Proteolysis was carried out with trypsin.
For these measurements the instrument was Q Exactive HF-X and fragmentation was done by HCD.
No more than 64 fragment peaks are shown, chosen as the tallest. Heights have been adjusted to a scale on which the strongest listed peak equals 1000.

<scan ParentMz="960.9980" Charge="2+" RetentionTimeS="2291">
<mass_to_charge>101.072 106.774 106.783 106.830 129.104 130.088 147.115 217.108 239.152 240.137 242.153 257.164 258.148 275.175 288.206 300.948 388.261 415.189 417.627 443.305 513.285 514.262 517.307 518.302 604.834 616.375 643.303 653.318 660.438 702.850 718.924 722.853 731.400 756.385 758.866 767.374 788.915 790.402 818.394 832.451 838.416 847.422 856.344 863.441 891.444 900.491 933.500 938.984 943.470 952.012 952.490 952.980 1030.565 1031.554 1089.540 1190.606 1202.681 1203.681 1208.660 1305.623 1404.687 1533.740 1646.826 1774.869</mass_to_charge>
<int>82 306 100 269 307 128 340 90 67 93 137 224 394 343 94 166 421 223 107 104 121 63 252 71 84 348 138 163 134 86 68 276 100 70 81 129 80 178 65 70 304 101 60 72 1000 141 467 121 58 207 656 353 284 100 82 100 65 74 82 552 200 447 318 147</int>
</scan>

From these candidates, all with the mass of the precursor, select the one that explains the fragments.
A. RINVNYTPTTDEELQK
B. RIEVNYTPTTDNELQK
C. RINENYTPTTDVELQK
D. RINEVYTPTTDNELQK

Option C. In terms of matched b and y ions, the counts are 10 for A, 11 for B, 19 for C and 12 for D.

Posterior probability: 99%
Explained peaks: 101.072 [Imm-Q]; 129.104 [y1-H2O]; 130.088 [y1-NH3]; 147.115 [y1]; 242.153 [LQ internal]; 257.164 [y2-H2O]; 258.148 [y2-NH3]; 275.175 [y2]; 388.261 [y3]; 415.189 [PTTD internal]; 513.285 [b4]; 517.307 [y4]; 616.375 [y5]; 643.303 [PTTDVE internal]; 653.318 [b11^2]; 702.850 [b12^2]; 731.400 [y6]; 758.866 [b13-NH3^2]; 767.374 [b13^2]; 832.451 [y7]; 891.444 [b7]; 933.500 [y8]; 952.490 [p-NH3^2]; 1030.565 [y9]; 1089.540 [b9]; 1190.606 [b10]; 1305.623 [b11]; 1404.687 [b12]; 1533.740 [b13]; 1646.826 [b14]; 1774.869 [b15]